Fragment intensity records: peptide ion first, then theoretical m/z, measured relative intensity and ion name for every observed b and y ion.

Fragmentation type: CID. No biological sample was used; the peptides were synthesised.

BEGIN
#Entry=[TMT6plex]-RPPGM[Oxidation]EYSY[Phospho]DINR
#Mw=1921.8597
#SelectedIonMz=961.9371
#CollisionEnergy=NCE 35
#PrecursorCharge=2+
(1537.60, 8) <y12>;(1521.63, 6) <b10>;(1440.55, 2) <y11>;(1343.50, 3) <y10>;(1010.40, 3) <y7>;
(913.48, 100) <b6>;(874.88, 2) <b12++>;(847.33, 2) <y6>;(784.43, 1) <b5>;(761.32, 1) <b10++>;
(720.78, 1) <y11++>;(402.25, 7) <y3>;(386.27, 10) <b1>
END

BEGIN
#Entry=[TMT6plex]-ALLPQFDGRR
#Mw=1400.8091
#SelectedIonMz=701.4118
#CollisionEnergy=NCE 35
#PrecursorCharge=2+
(1227.70, 90) <b9>;(1071.60, 3) <b8>;(1014.58, 82) <b7>;(988.53, 2) <y8>;(899.56, 3) <b6>;
(875.45, 10) <y7>;(778.40, 1) <y6>;(752.49, 3) <b5>;(624.43, 52) <b4>;(614.36, 100) <b9++>;
(551.31, 4) <y9++>;(527.38, 61) <b3>;(503.27, 3) <y4>;(494.77, 1) <y8++>;(414.29, 18) <b2>;
(388.24, 52) <y3>;(325.67, 1) <y5++>;(301.21, 7) <b1>
END

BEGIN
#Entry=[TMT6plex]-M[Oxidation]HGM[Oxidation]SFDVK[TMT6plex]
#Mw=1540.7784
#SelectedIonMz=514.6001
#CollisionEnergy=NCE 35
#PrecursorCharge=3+
(824.47, 24) <y5>;(737.44, 24) <y4>;(718.32, 3) <b4>;(590.37, 100) <y3>;(583.76, 17) <b8++>;
(571.29, 10) <b3>;(534.23, 93) <b7++>;(486.26, 17) <y6++>;(476.71, 24) <b6++>;(475.34, 76) <y2>;
(403.18, 34) <b5++>;(377.21, 21) <b1>;(376.28, 83) <y1>;(359.66, 52) <b4++>;(286.15, 24) <b3++>;
(257.64, 10) <b2++>
END

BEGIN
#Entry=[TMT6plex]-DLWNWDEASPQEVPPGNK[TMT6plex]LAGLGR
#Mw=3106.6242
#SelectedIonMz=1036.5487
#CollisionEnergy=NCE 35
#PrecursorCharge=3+
(1799.84, 15) <b13>;(1762.02, 5) <y15>;(1700.78, 8) <b12>;(1664.96, 1) <y14>;(1571.73, 3) <b11>;
(1536.91, 2) <y13>;(1467.26, 10) <b23++>;(1443.67, 1) <b10>;(1438.75, 4) <b22++>;(1407.86, 6) <y12>;
(1382.22, 7) <y23++>;(1353.70, 4) <b20++>;(1346.62, 50) <b9>;(1325.68, 10) <y22++>;(1318.18, 3) <b19++>;
(1308.79, 100) <y11>;(1261.64, 4) <b18++>;(1259.59, 18) <b8>;(1232.64, 7) <y21++>;(1211.74, 11) <y10>;
(1188.55, 14) <b7>;(1175.62, 6) <y20++>;(1114.69, 6) <y9>;(1082.58, 5) <y19++>;(1059.51, 27) <b6>;
(1025.07, 7) <y18++>;(960.55, 11) <y17++>;(944.48, 12) <b5>;(943.62, 2) <y7>;(925.03, 10) <y16++>;
(881.51, 35) <y15++>;(832.99, 1) <y14++>;(758.40, 12) <b4>;(704.44, 21) <y12++>;(654.90, 77) <y11++>;
(644.36, 8) <b3>;(606.37, 6) <y10++>;(586.37, 4) <y6>;(557.85, 3) <y9++>;(529.34, 2) <y8++>;
(473.28, 2) <y5>;(458.28, 3) <b2>;(402.25, 2) <y4>;(345.20, 4) <b1>
END

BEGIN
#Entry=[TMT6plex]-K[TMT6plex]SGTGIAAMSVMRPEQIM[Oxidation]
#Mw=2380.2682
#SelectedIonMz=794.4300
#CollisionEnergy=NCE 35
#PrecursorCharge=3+
(1379.65, 7) <y12>;(1308.61, 9) <y11>;(1237.57, 9) <y10>;(1144.71, 5) <b8>;(1108.62, 52) <b17++>;
(1106.53, 25) <y9>;(1073.67, 5) <b7>;(1052.08, 59) <b16++>;(1019.50, 11) <y8>;(1002.63, 5) <b6>;
(988.05, 20) <b15++>;(923.53, 5) <b14++>;(920.43, 30) <y7>;(889.55, 5) <b5>;(875.00, 100) <b13++>;
(854.41, 2) <y16++>;(796.95, 2) <b12++>;(746.87, 5) <y13++>;(731.48, 30) <b3>;(681.89, 27) <b10++>;
(674.46, 9) <b2>;(654.81, 2) <y11++>;(638.38, 48) <b9++>;(633.29, 25) <y5>;(587.43, 5) <b1>;
(572.86, 91) <b8++>;(537.34, 66) <b7++>;(536.24, 5) <y4>;(501.82, 34) <b6++>;(445.28, 14) <b5++>;
(416.77, 5) <b4++>;(279.14, 2) <y2>
END

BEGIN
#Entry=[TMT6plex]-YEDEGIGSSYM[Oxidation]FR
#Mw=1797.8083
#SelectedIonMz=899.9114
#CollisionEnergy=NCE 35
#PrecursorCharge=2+
(1162.52, 50) <y10>;(1033.48, 12) <y9>;(936.45, 12) <b6>;(766.35, 25) <b4>;(637.30, 100) <b3>;
(522.28, 12) <b2>
END

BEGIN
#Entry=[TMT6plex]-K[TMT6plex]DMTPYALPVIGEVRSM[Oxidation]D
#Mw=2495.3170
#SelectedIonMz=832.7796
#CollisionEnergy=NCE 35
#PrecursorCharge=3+
(1794.88, 1) <y16>;(1562.79, 2) <y14>;(1378.78, 13) <b8>;(1302.67, 2) <y12>;(1265.70, 4) <b7>;
(1231.64, 3) <y11>;(1194.66, 2) <b6>;(1118.55, 49) <y10>;(1065.11, 1) <b15++>;(1021.50, 3) <y9>;
(987.06, 2) <b14++>;(937.53, 7) <b13++>;(934.54, 7) <b4>;(922.43, 12) <y8>;(873.01, 2) <b12++>;
(844.50, 3) <b11++>;(809.35, 15) <y7>;(787.95, 19) <b10++>;(781.90, 3) <y14++>;(752.32, 9) <y6>;
(738.42, 5) <b9++>;(733.37, 1) <y13++>;(702.46, 4) <b2>;(689.89, 100) <b8++>;(651.84, 1) <y12++>;
(633.35, 80) <b7++>;(623.28, 8) <y5>;(616.32, 3) <y11++>;(597.83, 14) <b6++>;(587.43, 2) <b1>;
(559.78, 9) <y10++>;(524.21, 2) <y4>;(467.78, 8) <b4++>;(417.25, 2) <b3++>;(351.73, 9) <b2++>
END

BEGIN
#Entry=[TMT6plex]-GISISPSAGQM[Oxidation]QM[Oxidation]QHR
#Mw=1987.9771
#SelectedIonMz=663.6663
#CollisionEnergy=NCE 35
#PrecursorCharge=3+
(1127.63, 8) <b10>;(1047.45, 17) <y8>;(999.57, 8) <b9>;(942.55, 17) <b8>;(907.94, 33) <b15++>;
(871.51, 50) <b7>;(862.37, 17) <y6>;(795.36, 8) <y14++>;(715.33, 17) <y5>;(695.30, 25) <y12++>;
(687.42, 100) <b5>;(651.79, 75) <y11++>;(600.39, 42) <b4>;(587.27, 58) <y4>;(559.75, 17) <y9++>;
(524.23, 17) <y8++>;(495.72, 8) <y7++>;(487.31, 17) <b3>;(440.24, 8) <y3>;(400.28, 8) <b2>;
(312.18, 17) <y2>
END

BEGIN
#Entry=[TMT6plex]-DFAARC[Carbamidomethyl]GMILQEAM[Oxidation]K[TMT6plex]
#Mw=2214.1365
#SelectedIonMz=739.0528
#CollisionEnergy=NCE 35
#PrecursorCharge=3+
(935.98, 25) <y14++>;(846.92, 50) <b13++>;(811.41, 100) <b12++>;(746.88, 25) <b11++>;(682.85, 50) <b10++>;
(626.31, 25) <b9++>;(376.28, 25) <y1>
END

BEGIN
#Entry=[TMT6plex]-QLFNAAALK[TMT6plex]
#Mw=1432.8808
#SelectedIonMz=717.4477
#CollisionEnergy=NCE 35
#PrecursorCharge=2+
(1076.67, 94) <y8>;(1058.62, 58) <b8>;(963.58, 100) <y7>;(945.54, 71) <b7>;(874.50, 61) <b6>;
(816.51, 80) <y6>;(803.46, 63) <b5>;(732.42, 54) <b4>;(702.47, 52) <y5>;(631.43, 76) <y4>;
(618.38, 65) <b3>;(560.40, 65) <y3>;(489.36, 69) <y2>;(471.31, 76) <b2>;(376.28, 78) <y1>;
(358.23, 94) <b1>
END

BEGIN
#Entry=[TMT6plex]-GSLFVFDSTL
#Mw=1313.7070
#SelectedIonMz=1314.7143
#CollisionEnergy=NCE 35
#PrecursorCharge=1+
(1183.62, 16) <b9>;(1082.57, 19) <b8>;(995.54, 100) <b7>;(880.51, 19) <b6>;(733.44, 36) <b5>;
(634.38, 36) <b4>;(487.31, 12) <b3>;(374.22, 2) <b2>
END

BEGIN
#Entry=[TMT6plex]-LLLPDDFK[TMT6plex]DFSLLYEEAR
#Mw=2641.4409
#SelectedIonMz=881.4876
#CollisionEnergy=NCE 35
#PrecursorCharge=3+
(1746.93, 1) <y12>;(1242.60, 14) <y10>;(1234.67, 9) <b17++>;(1199.15, 31) <b16++>;(1150.60, 36) <y17++>;
(1134.63, 22) <b15++>;(1127.57, 39) <y9>;(1094.06, 22) <y16++>;(1070.11, 11) <b14++>;(1043.60, 2) <b7>;
(1037.52, 68) <y15++>;(988.58, 24) <b13++>;(980.50, 9) <y8>;(932.04, 74) <b12++>;(896.53, 39) <b6>;
(893.47, 3) <y7>;(873.97, 100) <y12++>;(831.98, 14) <b10++>;(800.43, 4) <y11++>;(781.50, 38) <b5>;
(780.39, 7) <y6>;(758.44, 57) <b9++>;(700.93, 5) <b8++>;(667.30, 5) <y5>;(621.80, 2) <y10++>;
(569.42, 37) <b3>;(504.24, 2) <y4>;(490.76, 1) <y8++>;(456.34, 37) <b2>;(375.20, 5) <y3>;
(343.25, 19) <b1>;(246.16, 2) <y2>
END